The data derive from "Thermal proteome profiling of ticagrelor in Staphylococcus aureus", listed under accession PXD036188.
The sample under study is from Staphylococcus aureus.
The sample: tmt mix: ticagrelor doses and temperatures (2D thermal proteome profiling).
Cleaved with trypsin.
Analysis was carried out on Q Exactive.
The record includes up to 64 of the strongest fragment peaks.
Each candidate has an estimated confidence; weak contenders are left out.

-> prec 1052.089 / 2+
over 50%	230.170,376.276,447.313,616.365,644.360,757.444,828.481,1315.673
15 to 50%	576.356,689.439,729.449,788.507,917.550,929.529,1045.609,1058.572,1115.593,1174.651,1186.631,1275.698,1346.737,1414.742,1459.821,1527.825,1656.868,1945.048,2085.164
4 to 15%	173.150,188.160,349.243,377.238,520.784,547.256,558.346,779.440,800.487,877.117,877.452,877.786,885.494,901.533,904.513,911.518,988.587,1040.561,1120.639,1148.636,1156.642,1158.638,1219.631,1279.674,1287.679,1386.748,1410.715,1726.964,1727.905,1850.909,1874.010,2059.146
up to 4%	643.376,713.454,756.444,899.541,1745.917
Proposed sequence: (+229.16)-FN(-17.03)GILATEGAEVLEAK(+229.16) (likely, 70%)
Ion assignments:
  376.276 y_1
  447.313 y_2
  576.356 y_3
  689.439 y_4
  788.507 y_5
  917.550 y_6
  988.587 y_7
  1045.609 y_8
  1174.651 y_9
  1275.698 y_10
  1346.737 y_11
  1459.821 y_12
  377.238 b_1
  644.360 b_4
  757.444 b_5
  828.481 b_6
  929.529 b_7
  1058.572 b_8
  1115.593 b_9
  1186.631 b_10
  1315.673 b_11
  1414.742 b_12
  1527.825 b_13
  1656.868 b_14
  1727.905 b_15
  558.346 y_3-H2O
  899.541 y_6-H2O
  1156.642 y_9-H2O
  911.518 b_7-H2O
  1040.561 b_8-H2O
  349.243 a_1
  616.365 a_4
  729.449 a_5
  800.487 a_6
  901.533 a_7
  1158.638 a_10
  1287.679 a_11
  1386.748 a_12
  230.170 cleaved tag